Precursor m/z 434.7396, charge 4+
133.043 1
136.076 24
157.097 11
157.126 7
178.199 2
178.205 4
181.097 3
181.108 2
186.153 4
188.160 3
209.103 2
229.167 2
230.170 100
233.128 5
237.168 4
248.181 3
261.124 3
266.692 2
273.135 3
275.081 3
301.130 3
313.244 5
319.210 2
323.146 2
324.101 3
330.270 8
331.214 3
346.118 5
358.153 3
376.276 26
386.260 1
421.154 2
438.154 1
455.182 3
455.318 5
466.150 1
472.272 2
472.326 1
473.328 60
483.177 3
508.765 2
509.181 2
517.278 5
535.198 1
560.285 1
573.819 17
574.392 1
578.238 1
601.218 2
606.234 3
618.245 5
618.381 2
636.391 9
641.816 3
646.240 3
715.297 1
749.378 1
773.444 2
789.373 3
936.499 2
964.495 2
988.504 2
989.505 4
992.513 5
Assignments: 376.276 y1 +K(tmt) | 473.328 y2 +P | 237.168 y2^2+ | 636.391 y3 +Y | 773.444 y4 +H | 455.318 b2 +K(tmt)P | 618.381 b3 +Y | 330.270 a1 | 323.146 internal-NAH | 346.118 internal-C(cam)NA | 421.154 internal-PYC(cam) | 483.177 internal-C(cam)NAH | 509.181 internal-YC(cam)NA | 535.198 internal-PYC(cam)N | 606.234 internal-PYC(cam)NA | 133.043 C(cam) immonium | 136.076 Y immonium | 230.170 whole tag
Sequence: K(tmt)PYC(cam)NAHYPK(tmt)
Confidence: favoured, 80%
Not ruled out: something else (outside chance, 20%)

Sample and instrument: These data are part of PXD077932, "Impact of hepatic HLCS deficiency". Species: Mus musculus. Sample conditions: run type: fraction series; material: liver; genotype: Hlcs floxed; time: 24 h fasted; tmt mix: eGFP-injected control and iCre-injected Hlcs liver knockout; fraction: 3. Protein digestion was performed with trypsin. Measured on Orbitrap Fusion Lumos (HCD).